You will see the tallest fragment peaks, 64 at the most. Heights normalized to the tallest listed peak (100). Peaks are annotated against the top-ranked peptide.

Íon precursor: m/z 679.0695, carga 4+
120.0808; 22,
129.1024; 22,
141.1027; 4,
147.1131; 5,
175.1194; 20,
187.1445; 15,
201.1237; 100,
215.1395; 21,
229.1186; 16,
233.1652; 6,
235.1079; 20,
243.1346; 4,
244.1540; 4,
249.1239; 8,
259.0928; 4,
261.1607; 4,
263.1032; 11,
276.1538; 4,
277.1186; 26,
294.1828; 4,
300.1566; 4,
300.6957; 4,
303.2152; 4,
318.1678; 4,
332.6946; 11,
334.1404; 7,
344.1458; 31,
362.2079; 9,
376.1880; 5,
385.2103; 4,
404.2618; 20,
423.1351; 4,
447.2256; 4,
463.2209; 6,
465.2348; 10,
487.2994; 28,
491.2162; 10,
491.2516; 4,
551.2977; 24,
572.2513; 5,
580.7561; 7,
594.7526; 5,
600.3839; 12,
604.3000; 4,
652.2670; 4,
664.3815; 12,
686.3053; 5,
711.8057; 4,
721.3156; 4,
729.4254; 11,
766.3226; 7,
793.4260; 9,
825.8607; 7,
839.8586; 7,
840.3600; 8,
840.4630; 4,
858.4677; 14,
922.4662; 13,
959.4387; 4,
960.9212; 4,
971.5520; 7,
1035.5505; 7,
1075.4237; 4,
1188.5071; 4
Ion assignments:
201.1237	a2
344.1458	b3
487.2994	y4-CH4SO
551.2977	y4
120.0808	imm F
215.1395	int LE-CO
175.1194	y1
404.2618	y3
235.1079	int DF-CO
229.1186	b2
858.4677	y7-CH4SO
922.4662	y7
600.3839	y5-CH4SO
664.3815	y5
332.6946	y5²⁺
729.4254	y6-CH4SO
263.1032	int DF
491.2162	b4
793.4260	y6
840.3600	b13²⁺ iso1
1035.5505	y8
839.8586	b13²⁺
766.3226	b12²⁺
971.5520	y8-CH4SO
233.1652	int FL-CO
463.2209	a4
376.1880	int IDF
686.3053	b11²⁺
300.6957	y5-CH4SO²⁺
259.0928	int EE
303.2152	y2
276.1538	y4²⁺
423.1351	int DC(cam)F
261.1607	int FL
604.3000	b5
243.1346	int LE
960.9212	b15²⁺
244.1540	y4-CH4SO²⁺
First choice: DIDFLKEEEHDC(cam)FLEEIM(ox)TKR, 99%
Chemical formula: C117H181N29O41S2
Calculated mass: 2712.2411 Da
Explained intensity: 73%
Bond coverage: 14 of 20
Protein: Inosine-5'-monophosphate dehydrogenase 2 (IMPDH2, P12268)
Species: Homo sapiens
Observed mass: 2712.249 Da

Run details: Species sampled: Homo sapiens. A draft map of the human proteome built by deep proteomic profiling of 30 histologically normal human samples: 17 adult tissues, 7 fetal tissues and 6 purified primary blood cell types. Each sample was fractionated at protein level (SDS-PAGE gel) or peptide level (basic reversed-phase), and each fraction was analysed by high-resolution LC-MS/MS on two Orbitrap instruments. Conditions of this sample: clinical group: histologically normal; time: fetal; material: liver; extract: basic reversed-phase peptide fractionation; method: basic reversed-phase fractionation, LTQ Orbitrap Elite; fraction: 06. The protein sample was treated with trypsin for digestion. Precursor fragmentation: HCD.